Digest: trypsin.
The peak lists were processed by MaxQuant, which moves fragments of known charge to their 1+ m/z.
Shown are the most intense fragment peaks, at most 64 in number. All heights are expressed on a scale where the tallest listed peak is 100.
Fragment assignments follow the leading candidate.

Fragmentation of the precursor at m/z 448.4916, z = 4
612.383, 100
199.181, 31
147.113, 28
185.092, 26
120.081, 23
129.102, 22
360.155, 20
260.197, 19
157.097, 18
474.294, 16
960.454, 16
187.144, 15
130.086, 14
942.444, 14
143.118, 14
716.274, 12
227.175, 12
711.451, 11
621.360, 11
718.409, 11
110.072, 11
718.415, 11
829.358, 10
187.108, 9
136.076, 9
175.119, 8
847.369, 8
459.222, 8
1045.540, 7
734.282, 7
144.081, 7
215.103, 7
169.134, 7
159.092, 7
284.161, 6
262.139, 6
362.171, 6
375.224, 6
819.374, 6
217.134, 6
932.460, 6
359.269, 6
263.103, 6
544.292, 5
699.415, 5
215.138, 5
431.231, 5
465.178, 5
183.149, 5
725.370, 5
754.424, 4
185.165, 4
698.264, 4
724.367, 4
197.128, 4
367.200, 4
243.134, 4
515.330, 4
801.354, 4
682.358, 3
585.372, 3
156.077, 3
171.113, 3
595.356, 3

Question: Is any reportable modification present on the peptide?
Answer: No, there is none to report.

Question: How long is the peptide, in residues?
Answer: 16 residues long.

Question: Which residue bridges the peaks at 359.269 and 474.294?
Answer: The gap amounts to 115.025; the matching residue is aspartate (D) at residue mass 115.027.

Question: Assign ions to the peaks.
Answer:
- 147.113: y1
- 260.197: y2
- 359.269: y3
- 474.294: y4
- 621.360: y5
- 718.415: y6
- 227.175: b2
- 960.454: b9
- 129.102: y1-18
- 130.086: y1-17
- 942.444: b9-18
- 199.181: a2
- 932.460: a9
- 360.155: PFD internal
- 362.171: FDV internal
- 459.222: PFDV internal
- 110.072: immonium H
- 120.081: immonium F

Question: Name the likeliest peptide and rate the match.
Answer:
- ILEADHHGSIPFDVLK	very high, 99%

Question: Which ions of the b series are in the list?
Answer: b2 and b9.

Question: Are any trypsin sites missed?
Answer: No site was missed.

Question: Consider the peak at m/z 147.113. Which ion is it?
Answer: The peak at m/z 147.113 is y1: the last residue (K), charge 1+.